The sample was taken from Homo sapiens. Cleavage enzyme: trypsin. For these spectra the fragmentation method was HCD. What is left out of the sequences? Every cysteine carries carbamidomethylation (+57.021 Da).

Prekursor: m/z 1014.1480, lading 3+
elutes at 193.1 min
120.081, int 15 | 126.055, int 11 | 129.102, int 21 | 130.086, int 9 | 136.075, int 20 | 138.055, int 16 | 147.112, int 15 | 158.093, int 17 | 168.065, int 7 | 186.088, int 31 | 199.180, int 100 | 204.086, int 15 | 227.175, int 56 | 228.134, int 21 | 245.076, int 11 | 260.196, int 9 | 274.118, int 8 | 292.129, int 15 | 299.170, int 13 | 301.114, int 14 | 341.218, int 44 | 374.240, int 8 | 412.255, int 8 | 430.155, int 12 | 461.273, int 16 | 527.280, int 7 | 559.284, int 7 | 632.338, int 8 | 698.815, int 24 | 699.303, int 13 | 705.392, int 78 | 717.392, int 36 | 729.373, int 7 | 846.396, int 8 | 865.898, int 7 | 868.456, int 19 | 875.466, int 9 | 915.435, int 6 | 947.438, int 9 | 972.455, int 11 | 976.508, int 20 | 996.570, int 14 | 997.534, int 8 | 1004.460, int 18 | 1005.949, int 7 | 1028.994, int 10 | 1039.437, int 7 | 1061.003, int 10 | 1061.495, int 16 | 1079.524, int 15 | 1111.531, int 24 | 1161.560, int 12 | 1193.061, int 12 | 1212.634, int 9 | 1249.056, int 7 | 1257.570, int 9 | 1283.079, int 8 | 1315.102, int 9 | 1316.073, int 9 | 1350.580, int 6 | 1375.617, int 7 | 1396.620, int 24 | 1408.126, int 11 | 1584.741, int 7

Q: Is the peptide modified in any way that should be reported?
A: Yes. Mods: oxidation on M12.

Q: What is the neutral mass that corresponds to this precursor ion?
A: A neutral mass of 3039.422 Da follows from (m/z − 1.00728) × 3.

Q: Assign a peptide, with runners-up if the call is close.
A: LLNADEYTLNYM(+15.99)EQNTDKYPFSNLK 0.99

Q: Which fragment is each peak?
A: 147.112 [y_1] | 260.196 [y_2] | 374.240 [y_3] | 461.273 [y_4] | 705.392 [y_6] | 868.456 [y_7] | 1212.634 [y_10] | 865.898 [y_14++] | 947.438 [y_15++] | 1004.460 [y_16++] | 1061.003 [y_17++] | 1111.531 [y_18++] | 1193.061 [y_19++] | 1257.570 [y_20++] | 1315.102 [y_21++] | 227.175 [b_2] | 341.218 [b_3] | 412.255 [b_4] | 527.280 [b_5] | 129.102 [y_1-H2O] | 130.086 [y_1-NH3] | 915.435 [y_15-CH4SO++] | 972.455 [y_16-CH4SO++] | 1079.524 [y_18-CH4SO++] | 1249.056 [y_20-NH3++] | 199.180 [a_2] | 158.093 [internal-NA-CO] | 186.088 [internal-NA] | 228.134 [internal-LN] | 245.076 [internal-DE] | 299.170 [internal-LNA] | 301.114 [internal-NAD] | 430.155 [internal-NADE] | 559.284 [internal-PFSNL] | 120.081 [immonium F] | 136.075 [immonium Y]

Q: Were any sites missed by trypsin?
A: Cleavage was missed after K18, for a total of 1.

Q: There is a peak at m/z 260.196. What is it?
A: m/z 260.196 is due to y_2, that is, the last 2 residues (LK), charge 1+.